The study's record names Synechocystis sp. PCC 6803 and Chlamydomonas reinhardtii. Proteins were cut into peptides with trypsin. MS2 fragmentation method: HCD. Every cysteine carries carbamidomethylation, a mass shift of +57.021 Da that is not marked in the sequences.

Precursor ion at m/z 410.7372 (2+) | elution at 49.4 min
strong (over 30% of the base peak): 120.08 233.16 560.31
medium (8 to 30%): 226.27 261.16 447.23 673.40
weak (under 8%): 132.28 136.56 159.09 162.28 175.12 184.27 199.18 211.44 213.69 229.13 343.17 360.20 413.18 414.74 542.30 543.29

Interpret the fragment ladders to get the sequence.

The neutral mass is 819.460 Da for the 2+ precursor at m/z 410.7372.

The y series goes from the C-terminus, and its starting value is water plus a proton (19.018):
y1 175.12: +156.10 = R
y3 360.20: +185.08 = a gap that fits A + N, or G + Q (order open)
y4 447.23: +87.03 = S
y5 560.31: +113.08 = L/I
y6 673.40: +113.09 = L/I
Spacing between the final y ion and MH+: 147.07 = F

What the steps support is FLLS{185.08}R; they leave the rest open. Mass does not tell L from I, so L stands for either.

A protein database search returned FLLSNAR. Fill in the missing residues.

185.08 Da is NA, whose residues add up to 185.080.
Calculated mass 819.460 Da; observed 819.460 Da.

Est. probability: 0.99
Fragment matches: 560.31 [y5] | 120.08 [imm F] | 233.16 [a2] | 447.23 [y4] | 673.40 [y6] | 261.16 [b2] | 542.30 [y5-H2O] | 175.12 [y1] | 360.20 [y3] | 543.29 [y5-NH3] | 343.17 [y3-NH3] | 229.13 [y2-NH3]